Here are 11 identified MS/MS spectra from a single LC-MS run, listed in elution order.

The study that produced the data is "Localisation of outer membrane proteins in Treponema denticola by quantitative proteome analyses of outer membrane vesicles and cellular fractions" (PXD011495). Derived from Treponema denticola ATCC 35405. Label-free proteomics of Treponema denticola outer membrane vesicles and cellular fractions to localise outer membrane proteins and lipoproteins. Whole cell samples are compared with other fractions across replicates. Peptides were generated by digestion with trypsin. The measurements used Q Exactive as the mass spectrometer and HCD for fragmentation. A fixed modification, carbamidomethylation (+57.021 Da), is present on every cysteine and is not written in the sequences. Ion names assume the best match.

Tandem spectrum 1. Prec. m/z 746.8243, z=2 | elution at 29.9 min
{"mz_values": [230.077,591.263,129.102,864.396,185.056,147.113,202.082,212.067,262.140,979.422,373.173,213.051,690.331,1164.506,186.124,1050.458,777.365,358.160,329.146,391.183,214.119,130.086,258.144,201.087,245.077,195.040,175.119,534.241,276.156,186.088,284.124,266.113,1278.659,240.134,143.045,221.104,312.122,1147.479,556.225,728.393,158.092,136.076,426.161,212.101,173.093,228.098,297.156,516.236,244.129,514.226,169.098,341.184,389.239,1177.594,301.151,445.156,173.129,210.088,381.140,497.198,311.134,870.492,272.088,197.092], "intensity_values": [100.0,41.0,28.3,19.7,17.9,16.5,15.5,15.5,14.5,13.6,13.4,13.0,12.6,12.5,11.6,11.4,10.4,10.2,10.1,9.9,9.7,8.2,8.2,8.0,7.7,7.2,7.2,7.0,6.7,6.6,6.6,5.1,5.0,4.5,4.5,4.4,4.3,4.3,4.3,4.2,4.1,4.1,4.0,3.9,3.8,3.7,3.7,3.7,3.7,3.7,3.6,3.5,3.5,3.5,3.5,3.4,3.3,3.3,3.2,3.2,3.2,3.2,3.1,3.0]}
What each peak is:
  129.102 y1-18
  130.086 y1-17
  147.113 y1
  158.092 int. NA-28
  173.093 int. GE[Methyl]-28
  186.088 int. NA
  186.124 int. NV-28
  201.087 int. GE[Methyl]
  202.082 a2
  212.067 b2-18
  213.051 b2-17
  214.119 int. NV
  230.077 b2
  244.129 y2-18
  245.077 int. ED
  262.140 y2
  301.151 a3
  311.134 b3-18
  312.122 b3-17
  329.146 b3
  373.173 y3-18
  391.183 y3
  426.161 b4-17
  445.156 int. GE[Methyl]ED
  497.198 b5-17
  514.226 b5
  516.236 y4-18
  534.241 y4
  591.263 y5
  690.331 y6
  777.365 y7
  864.396 y8
  979.422 y9
  1050.458 y10
  1147.479 y11-17
  1164.506 y11
Hits:
  DNVNADSSVGE[Methyl]EDK (prob. 90%)

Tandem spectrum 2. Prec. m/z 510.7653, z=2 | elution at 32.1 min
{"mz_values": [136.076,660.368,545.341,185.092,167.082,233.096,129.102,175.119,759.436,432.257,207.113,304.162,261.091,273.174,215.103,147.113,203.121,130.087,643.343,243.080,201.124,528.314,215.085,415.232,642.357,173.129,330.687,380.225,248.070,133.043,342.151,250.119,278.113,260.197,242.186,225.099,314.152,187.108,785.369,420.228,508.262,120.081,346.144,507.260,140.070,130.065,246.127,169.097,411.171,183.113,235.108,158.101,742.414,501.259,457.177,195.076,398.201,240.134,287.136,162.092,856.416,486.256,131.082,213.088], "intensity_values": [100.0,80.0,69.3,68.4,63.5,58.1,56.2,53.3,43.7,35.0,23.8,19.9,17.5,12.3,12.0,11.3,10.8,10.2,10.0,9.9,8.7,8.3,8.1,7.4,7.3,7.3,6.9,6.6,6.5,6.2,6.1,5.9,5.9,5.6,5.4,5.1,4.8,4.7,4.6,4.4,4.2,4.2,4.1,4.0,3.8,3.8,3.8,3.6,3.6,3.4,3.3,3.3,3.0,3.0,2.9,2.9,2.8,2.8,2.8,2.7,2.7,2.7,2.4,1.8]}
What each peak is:
  175.119 y1
  187.108 int. VD-28
  215.103 int. VD
  233.096 a2
  242.186 int. LK
  243.080 b2-18
  261.091 b2
  273.174 y4^2+
  287.136 y2-17
  304.162 y2
  330.687 y5^2+
  342.151 b3-18
  346.144 int. MVD
  380.225 y6^2+
  415.232 y3-17
  432.257 y3
  457.177 b4-18
  486.256 int. DLKE
  501.259 p-18^2+
  528.314 y4-17
  545.341 y4
  642.357 y5-18
  643.343 y5-17
  660.368 y5
  742.414 y6-17
  759.436 y6
Hits:
  EMVDLKER via the M+1 peak (prob. 99%)

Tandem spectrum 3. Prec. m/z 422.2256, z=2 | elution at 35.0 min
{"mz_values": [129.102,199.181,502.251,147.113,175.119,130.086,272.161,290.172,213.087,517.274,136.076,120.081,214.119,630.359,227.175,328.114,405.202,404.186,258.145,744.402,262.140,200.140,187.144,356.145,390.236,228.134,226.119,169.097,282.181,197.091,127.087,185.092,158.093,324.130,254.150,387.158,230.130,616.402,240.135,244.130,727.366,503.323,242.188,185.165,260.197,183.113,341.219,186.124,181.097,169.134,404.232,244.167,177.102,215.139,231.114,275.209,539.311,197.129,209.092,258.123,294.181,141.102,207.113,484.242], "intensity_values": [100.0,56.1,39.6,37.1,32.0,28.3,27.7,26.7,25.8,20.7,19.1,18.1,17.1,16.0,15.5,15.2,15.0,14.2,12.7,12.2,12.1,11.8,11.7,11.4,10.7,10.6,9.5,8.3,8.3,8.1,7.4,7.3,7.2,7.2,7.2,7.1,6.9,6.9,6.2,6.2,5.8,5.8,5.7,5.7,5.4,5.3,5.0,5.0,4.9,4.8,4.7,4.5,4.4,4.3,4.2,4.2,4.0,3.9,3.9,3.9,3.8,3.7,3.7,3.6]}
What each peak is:
  129.102 y1-18
  130.086 y1-17
  147.113 y1
  199.181 a2
  227.175 b2
  272.161 y2-18
  290.172 y2
  328.114 int. DPD
  356.145 int. PDE[Methyl]
  405.202 y3
  484.242 y4-18
  502.251 y4
Hits:
  ILDPDE[Methyl]K (prob. 90%)

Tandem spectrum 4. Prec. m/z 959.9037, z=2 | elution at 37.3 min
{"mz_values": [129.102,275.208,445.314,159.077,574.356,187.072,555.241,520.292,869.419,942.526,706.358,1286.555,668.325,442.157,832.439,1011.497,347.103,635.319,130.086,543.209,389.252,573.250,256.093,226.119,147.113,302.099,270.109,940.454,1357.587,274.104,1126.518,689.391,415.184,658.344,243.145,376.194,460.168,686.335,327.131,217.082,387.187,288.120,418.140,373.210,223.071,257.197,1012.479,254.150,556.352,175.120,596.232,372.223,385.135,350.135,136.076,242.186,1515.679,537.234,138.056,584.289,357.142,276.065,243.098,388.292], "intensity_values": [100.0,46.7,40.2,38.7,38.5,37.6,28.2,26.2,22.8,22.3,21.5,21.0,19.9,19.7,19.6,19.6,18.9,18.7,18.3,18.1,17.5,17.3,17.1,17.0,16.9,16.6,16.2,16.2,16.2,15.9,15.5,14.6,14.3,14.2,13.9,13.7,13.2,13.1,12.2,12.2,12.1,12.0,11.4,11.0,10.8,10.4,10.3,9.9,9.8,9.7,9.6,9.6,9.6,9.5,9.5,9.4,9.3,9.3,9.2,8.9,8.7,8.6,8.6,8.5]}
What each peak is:
  129.102 y1-18
  130.086 y1-17
  136.076 Imm-Y
  147.113 y1
  159.077 a2
  187.072 b2
  217.082 int. TD
  243.145 int. NK
  256.093 int. TDG-18
  257.197 y2-18
  270.109 b3-18
  274.104 int. TDG
  275.208 y2
  276.065 int. CD
  288.120 b3
  347.103 int. ACD
  350.135 int. YAD
  372.223 y3-17
  385.135 b4-18
  389.252 y3
  418.140 int. ACDA
  442.157 b5-18
  460.168 b5
  520.292 y4
  543.209 b6-18
  635.319 y5
  706.358 y6
  869.419 y7
  940.454 y8
  1011.497 y9
  1126.518 y10
  1286.555 y11
  1357.587 y12
Hits:
  DATDGTACDAAYADMNKK via the M+1 peak (prob. 99%)

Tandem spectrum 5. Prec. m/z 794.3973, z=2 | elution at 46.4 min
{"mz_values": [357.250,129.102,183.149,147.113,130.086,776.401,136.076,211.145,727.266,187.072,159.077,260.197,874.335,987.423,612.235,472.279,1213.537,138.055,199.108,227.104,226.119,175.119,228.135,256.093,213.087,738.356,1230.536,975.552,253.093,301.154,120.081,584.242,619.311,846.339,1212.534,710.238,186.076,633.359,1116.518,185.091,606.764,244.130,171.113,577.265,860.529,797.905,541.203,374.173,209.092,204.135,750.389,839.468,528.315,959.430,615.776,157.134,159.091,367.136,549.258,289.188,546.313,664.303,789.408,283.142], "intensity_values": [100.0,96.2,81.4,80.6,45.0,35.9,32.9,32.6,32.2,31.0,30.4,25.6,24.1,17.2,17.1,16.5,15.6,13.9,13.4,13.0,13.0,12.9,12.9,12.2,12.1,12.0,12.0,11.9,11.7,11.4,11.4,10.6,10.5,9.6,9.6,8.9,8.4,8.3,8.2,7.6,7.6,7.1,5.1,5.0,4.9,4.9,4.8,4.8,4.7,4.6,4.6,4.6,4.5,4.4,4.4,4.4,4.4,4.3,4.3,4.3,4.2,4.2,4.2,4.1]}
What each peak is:
  120.081 Imm-F
  129.102 y1-18
  130.086 y1-17
  147.113 y1
  159.077 a2
  183.149 int. PI-28
  185.091 int. DP-28
  187.072 b2
  211.145 int. PI
  213.087 int. DP
  244.130 int. KD
  253.093 int. HD
  256.093 b3-18
  260.197 y2
  357.250 y3
  367.136 int. NHD
  472.279 y4
  549.258 b10-18^2+
  584.242 a6
  606.764 b11-18^2+
  612.235 b6
  615.776 b11^2+
  664.303 b12^2+
  710.238 b7-17
  727.266 b7
  846.339 a8
  860.529 y7
  874.335 b8
  959.430 a9
  975.552 y8
  987.423 b9
  1212.534 b11-18
  1213.537 b11-18 M+1
  1230.536 b11
Hits:
  DASSNHDFLKDPIK via the M+1 peak (prob. 99%)

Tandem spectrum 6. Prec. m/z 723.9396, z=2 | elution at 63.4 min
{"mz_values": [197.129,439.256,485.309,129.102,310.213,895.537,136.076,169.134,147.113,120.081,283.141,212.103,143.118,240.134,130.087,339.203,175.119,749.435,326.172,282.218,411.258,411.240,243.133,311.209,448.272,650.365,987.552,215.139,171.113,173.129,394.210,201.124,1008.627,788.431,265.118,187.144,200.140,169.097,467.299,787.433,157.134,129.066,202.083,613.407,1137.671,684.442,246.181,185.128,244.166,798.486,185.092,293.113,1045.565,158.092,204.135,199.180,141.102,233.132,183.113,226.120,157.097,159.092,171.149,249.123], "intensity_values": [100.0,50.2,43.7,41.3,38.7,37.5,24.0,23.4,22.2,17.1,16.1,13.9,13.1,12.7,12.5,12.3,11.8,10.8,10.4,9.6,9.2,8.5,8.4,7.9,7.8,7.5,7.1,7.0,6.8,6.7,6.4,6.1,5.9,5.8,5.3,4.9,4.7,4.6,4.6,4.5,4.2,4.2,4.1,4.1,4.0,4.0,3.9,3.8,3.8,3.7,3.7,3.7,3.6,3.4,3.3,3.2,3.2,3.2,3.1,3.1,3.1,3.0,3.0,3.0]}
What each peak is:
  129.102 y1-18
  130.087 y1-17
  141.102 int. PA-28
  143.118 int. GI-28
  147.113 y1
  169.097 int. PA
  169.134 a2
  171.113 int. GI
  197.129 b2
  200.140 int. AK
  212.103 int. PN
  215.139 int. IE-28
  240.134 int. PAA
  243.133 int. IE
  246.181 y2
  282.218 a3
  283.141 int. PNA
  310.213 b3
  339.203 int. PAAV
  411.258 a4
  439.256 b4
  448.272 y9^2+
  485.309 y5
  613.407 y6
  684.442 y7
  798.486 y8
  895.537 y9
  1008.627 y10
  1137.671 y11
Hits:
  [Delta:H(2)C(2)]-LGIELPNAKPAAVK (prob. 90%)

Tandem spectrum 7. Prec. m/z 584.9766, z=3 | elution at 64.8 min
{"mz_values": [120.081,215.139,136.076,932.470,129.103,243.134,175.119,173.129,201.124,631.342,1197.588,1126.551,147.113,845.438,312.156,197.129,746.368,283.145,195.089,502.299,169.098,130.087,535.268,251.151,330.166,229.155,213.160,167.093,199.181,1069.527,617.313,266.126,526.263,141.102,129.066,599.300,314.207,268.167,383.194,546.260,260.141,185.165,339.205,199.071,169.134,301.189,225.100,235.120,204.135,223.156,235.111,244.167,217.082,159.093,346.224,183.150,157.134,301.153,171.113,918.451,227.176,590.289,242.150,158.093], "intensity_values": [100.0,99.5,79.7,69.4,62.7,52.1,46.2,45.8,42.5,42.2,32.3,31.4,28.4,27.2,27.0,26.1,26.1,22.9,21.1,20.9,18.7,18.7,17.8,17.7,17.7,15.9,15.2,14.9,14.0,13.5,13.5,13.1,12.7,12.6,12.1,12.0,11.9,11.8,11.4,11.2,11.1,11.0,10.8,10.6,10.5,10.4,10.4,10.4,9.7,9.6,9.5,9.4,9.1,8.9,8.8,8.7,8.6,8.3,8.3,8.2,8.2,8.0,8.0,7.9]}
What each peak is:
  129.066 int. AG
  158.093 y1-17
  167.093 int. GH-28
  173.129 int. SL-28
  175.119 y1
  195.089 int. GH
  199.071 int. ES-18
  199.181 int. LI-28
  201.124 int. SL
  215.139 a2
  217.082 int. ES
  225.100 int. HS
  227.176 int. LI
  242.150 int. IAG
  243.134 b2
  266.126 int. AGH
  301.153 y2-17
  312.156 b3-18
  314.207 int. SLI
  330.166 b3
  502.299 y4
  526.263 y9-18^2+
  535.268 y9^2+
  590.289 y11-18^2+
  599.300 y11^2+
  617.313 b12-18^2+
  631.342 y5
  746.368 y6
  845.438 y7
  932.470 y8
  1069.527 y9
  1126.551 y10
  1197.588 y11
Hits:
  LESLIAGHSVDEALE[Methyl]R (prob. 90%)

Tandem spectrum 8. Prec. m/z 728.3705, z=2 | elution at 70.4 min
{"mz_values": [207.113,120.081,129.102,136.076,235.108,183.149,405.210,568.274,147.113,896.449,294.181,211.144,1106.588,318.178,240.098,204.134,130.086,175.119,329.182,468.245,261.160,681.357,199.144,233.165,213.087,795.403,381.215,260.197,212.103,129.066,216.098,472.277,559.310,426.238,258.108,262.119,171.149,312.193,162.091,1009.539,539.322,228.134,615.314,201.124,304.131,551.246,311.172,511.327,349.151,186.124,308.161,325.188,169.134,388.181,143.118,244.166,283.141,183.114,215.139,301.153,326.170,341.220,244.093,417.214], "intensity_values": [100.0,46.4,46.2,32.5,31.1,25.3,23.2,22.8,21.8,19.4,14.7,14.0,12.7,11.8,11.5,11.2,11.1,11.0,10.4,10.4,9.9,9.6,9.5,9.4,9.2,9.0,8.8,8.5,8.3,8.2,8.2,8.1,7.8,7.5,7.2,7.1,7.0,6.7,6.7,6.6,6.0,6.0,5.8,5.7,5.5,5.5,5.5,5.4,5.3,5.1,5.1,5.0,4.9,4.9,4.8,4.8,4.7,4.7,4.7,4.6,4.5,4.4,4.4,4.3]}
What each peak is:
  120.081 Imm-F
  129.102 y1-18
  130.086 y1-17
  136.076 Imm-Y
  147.113 y1
  183.149 int. PL-28
  186.124 y2-18
  204.134 y2
  207.113 a2
  211.144 int. PL
  212.103 int. NP
  215.139 int. LT
  216.098 int. TN
  228.134 int. NL
  235.108 b2
  262.119 int. FN
  294.181 int. PLT-18
  301.153 y3-17
  311.172 int. LTN-18
  312.193 int. PLT
  318.178 y3
  325.188 int. NPL
  329.182 int. LTN
  349.151 b3
  388.181 y4-17
  405.210 y4
  426.238 int. NPLT
  539.322 int. PLTNL
  551.246 y5-17
  568.274 y5
  681.357 y6
  795.403 y7
  896.449 y8
  1009.539 y9
  1106.588 y10
Hits:
  SFNPLTNLYSNGK via the M+1 peak (prob. 99%)

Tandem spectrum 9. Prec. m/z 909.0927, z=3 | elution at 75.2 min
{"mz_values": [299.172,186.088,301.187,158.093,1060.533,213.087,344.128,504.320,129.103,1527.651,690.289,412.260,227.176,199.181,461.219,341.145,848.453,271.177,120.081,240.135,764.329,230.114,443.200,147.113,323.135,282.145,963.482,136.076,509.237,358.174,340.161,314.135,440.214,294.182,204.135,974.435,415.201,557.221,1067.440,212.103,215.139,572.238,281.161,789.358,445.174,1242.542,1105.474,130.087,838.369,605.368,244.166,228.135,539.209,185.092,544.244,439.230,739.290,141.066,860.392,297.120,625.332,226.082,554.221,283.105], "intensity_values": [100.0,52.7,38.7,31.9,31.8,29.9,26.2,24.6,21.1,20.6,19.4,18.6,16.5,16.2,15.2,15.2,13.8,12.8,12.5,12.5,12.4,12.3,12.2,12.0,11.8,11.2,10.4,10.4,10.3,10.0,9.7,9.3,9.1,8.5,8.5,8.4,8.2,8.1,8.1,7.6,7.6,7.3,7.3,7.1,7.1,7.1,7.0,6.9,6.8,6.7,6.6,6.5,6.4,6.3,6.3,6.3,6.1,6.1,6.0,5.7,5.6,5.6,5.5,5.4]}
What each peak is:
  129.103 y1-18
  130.087 y1-17
  147.113 y1
  158.093 a2
  185.092 int. PD-28
  186.088 b2
  199.181 int. II-28
  204.135 y2
  213.087 int. PD
  215.139 int. IT
  227.176 int. II
  228.135 int. AVG
  271.177 a3
  281.161 b3-18
  282.145 b3-17
  299.172 b3
  301.187 y3
  314.135 int. TPD
  344.128 int. PDM
  412.260 b4
  443.200 int. PDMV
  445.174 int. TPDM
  461.219 y4
  554.221 int. PGMHM
  572.238 int. PDMVE
  690.289 y7
  764.329 y15^2+
  789.358 y8
  860.392 y9
  974.435 y10
  1105.474 y11
  1242.542 y12
  1527.651 y15
Hits:
  NAIIITPDMVEPGMHMNAVGGDCPGK via the M+1 peak (prob. 99%)

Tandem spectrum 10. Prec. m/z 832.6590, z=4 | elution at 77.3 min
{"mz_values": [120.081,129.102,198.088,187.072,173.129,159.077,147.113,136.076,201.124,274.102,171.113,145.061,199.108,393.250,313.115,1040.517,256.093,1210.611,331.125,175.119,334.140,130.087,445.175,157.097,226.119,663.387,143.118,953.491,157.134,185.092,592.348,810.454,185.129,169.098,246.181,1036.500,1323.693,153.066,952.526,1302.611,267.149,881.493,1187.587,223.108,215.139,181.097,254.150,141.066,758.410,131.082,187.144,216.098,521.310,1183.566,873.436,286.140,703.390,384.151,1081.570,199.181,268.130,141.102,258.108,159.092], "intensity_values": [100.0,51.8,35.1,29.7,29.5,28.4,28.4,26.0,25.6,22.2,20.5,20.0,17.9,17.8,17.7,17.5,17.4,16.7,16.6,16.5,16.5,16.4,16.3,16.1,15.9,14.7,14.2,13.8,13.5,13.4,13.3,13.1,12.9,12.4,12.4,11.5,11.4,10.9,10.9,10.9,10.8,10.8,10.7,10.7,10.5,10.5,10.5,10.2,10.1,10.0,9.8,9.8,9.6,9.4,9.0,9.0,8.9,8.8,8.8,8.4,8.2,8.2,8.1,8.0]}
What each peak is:
  120.081 Imm-F
  129.102 y1-18
  130.087 y1-17
  145.061 b2
  147.113 y1
  198.088 b3-18
  216.098 b3
  246.181 y2
  256.093 int. SAD-18
  258.108 int. ADA
  268.130 int. SPT-18
  274.102 int. SAD
  286.140 int. SPT
  313.115 b4-18
  331.125 b4
  384.151 b5-18
  393.250 y3
  445.175 int. PTMD
  521.310 y4
  592.348 y5
  663.387 y6
  810.454 y7
  881.493 y8
  952.526 y9
  1081.570 y10
  1210.611 y11
  1323.693 y12
Hits:
  GSADASLSPTMDEEEINKKIEEAAFAAQFVK via the M+1 peak (prob. 95%)

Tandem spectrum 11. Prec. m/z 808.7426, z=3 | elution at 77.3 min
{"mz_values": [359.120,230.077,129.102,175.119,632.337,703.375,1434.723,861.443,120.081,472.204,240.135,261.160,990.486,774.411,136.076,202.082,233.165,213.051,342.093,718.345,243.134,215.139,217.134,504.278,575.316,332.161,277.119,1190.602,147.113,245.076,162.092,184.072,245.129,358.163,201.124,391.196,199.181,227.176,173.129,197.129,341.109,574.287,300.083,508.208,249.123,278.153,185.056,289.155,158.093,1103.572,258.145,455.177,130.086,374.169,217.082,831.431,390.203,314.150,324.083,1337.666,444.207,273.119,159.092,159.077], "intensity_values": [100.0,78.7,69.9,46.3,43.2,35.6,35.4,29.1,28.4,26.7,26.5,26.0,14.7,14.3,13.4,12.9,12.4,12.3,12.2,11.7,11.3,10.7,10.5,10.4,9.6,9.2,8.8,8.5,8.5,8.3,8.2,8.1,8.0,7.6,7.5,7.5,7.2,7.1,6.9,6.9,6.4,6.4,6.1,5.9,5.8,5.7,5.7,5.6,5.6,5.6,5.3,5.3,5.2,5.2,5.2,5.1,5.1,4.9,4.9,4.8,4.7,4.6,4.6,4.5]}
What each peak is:
  120.081 Imm-F
  158.093 y1-17
  159.077 int. SA
  173.129 int. SL-28
  175.119 y1
  197.129 int. LT-18
  199.181 int. II-28
  201.124 int. SL
  202.082 a2
  213.051 b2-17
  215.139 int. LT
  217.082 int. ES
  217.134 int. PF-28
  227.176 int. II
  230.077 b2
  233.165 int. IF-28
  240.135 int. EK-18
  243.134 int. EI
  245.076 int. DE
  245.129 int. PF
  249.123 int. FE-28
  258.145 int. EK
  261.160 int. IF
  273.119 y2-17
  277.119 int. FE
  314.150 int. PFS-18
  332.161 int. PFS
  341.109 b3-18
  342.093 b3-17
  358.163 int. DEI
  359.120 b3
  374.169 y3-17
  390.203 int. IFE
  391.196 y3
  444.207 a4
  455.177 b4-17
  472.204 b4
  504.278 y4
  574.287 int. PFSLE
  575.316 y5
  632.337 y6
  703.375 y7
  774.411 y8
  861.443 y9
  990.486 y10
  1103.572 y11
  1190.602 y12
  1337.666 y13
  1434.723 y14
Hits:
  NDEIIFEKPFSLESAAGALTDR via the M+1 peak (prob. 99%)